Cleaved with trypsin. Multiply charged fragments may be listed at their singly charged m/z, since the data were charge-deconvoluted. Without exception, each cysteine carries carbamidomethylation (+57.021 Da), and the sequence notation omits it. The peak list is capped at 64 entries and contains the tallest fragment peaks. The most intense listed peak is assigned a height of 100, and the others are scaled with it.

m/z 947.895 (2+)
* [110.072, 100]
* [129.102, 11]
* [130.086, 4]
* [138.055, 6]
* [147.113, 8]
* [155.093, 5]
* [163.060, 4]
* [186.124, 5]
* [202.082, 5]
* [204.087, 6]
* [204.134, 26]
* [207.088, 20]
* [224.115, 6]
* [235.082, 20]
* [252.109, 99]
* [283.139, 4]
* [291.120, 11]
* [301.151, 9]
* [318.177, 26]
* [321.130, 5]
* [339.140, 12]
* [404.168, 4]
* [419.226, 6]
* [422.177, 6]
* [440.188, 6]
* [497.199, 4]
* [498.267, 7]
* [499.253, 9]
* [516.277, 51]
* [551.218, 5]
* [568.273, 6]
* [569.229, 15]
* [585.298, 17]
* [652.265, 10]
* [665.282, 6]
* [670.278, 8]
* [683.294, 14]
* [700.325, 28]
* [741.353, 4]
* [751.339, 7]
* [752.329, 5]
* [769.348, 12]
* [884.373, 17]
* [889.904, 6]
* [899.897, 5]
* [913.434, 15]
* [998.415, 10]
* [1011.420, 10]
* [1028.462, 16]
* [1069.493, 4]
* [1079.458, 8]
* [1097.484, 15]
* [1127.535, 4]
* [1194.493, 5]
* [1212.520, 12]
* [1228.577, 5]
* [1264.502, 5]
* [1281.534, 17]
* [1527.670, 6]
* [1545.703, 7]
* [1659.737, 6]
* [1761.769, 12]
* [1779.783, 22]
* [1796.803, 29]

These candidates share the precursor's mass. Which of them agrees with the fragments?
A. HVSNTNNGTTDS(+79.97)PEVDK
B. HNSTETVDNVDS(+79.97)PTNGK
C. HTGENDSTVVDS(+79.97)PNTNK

B, HNSTETVDNVDS(+79.97)PTNGK. The number of matched b and y ions is 1 for A, 16 for B and 1 for C.

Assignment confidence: 0.99
Interpreted peaks:
110.07,Imm-H
252.11,b2
516.28,y5
700.33,y7-H3PO4
318.18,y3
204.13,y2
235.08,b2-NH3
585.30,y6-H3PO4
1281.53,b12-H3PO4
884.37,b8
1028.46,y10-H3PO4
569.23,b5
1097.48,b10
913.43,y9-H3PO4
339.14,b3
1212.52,b11
769.35,b7
129.10,y1-H2O
652.27,b6-H2O
1011.42,y9
998.42,b9
301.15,y3-NH3
499.25,y5-NH3
670.28,b6
147.11,y1
1545.70,y15-H3PO4
751.34,b7-H2O
498.27,y5-H2O
422.18,b4-H2O
224.12,a2
419.23,y4
1659.74,y16-H3PO4
440.19,b4
1194.49,b11-H2O
1228.58,y12-H3PO4
202.08,int(NS)
551.22,b5-H2O
321.13,b3-H2O
186.12,y2-H2O
741.35,a7
1127.54,y11-H3PO4
1069.49,a10
130.09,y1-NH3